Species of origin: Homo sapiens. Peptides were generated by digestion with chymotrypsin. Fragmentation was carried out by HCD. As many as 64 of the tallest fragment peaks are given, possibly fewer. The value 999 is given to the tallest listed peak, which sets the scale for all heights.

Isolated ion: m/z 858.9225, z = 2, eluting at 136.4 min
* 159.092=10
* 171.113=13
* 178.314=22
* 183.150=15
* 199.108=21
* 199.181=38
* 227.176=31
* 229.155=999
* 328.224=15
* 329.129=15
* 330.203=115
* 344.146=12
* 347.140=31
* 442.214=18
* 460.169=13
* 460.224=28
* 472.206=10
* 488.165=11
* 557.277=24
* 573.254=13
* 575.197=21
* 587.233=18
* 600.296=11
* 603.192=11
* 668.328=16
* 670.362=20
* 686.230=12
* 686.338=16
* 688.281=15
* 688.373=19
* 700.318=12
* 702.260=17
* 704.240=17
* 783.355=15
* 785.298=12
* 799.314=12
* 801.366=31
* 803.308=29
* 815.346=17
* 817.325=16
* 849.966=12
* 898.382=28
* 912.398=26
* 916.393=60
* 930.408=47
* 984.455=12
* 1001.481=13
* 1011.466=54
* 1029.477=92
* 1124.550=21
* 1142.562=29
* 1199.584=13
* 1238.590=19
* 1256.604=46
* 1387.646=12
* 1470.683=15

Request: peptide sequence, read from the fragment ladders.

The precursor at m/z 858.9225, charge 2+, has a neutral mass of 1715.830 Da.

y series, C-terminal end first, starting from the mass of water plus a proton (19.018):
y2 229.155: +210.137 = possibly L/I + P
y3 330.203: +101.048 = T
y? 688.373: +358.170 = an unassigned stretch
What is left from the last y ion to MH+: 1028.46 = an unassigned stretch

b ions, from the N-terminus, starting at a proton (1.007):
b2 227.176: +226.169 = a gap consistent with L/I + L/I
b3 328.224: +101.048 = T
b? 686.338: +358.114 = an unassigned stretch
b? 801.366: +115.028 = D
b? 930.408: +129.042 = E
b? 1029.477: +99.069 = V
b? 1142.562: +113.085 = L/I
b? 1199.584: +57.022 = G
b? 1256.604: +57.020 = G
b? 1387.646: +131.042 = M
From the final b ion to the full peptide (MH+, water subtracted): 311.18 = an unassigned stretch

What the steps support is {226.169}T{358.114}DEVLGGMT{210.137}; they leave the rest open. Any L could be I.

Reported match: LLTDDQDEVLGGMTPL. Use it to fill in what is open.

The gap of 226.169 is LL, calculated 226.168.
The gap of 358.114 is DDQ, calculated 358.112.
The gap of 210.137 is PL, calculated 210.137.
Calculated mass 1715.829 Da; observed 1715.830 Da.

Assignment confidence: 99%
Assigned peaks: internal LG 171.11, internal TP 199.11, a2 199.18, b2 227.18, y2 229.16, b3 328.22, y3 330.20, internal DEV 344.15, internal GGMT 347.14, internal TDDQ 460.17, internal QDEV 472.21, internal DQDE 488.17, y6-H2O 557.28, b6-H2O 668.33, y7-H2O 670.36, b6 686.34, y7 688.37, b7-H2O 783.36, b7 801.37, b8-H2O 912.40, b8 930.41, a9 1001.48, b9-H2O 1011.47, b9 1029.48, b10-H2O 1124.55, b10 1142.56, b11 1199.58, b12-H2O 1238.59, b12 1256.60, b13 1387.65, b14-H2O 1470.68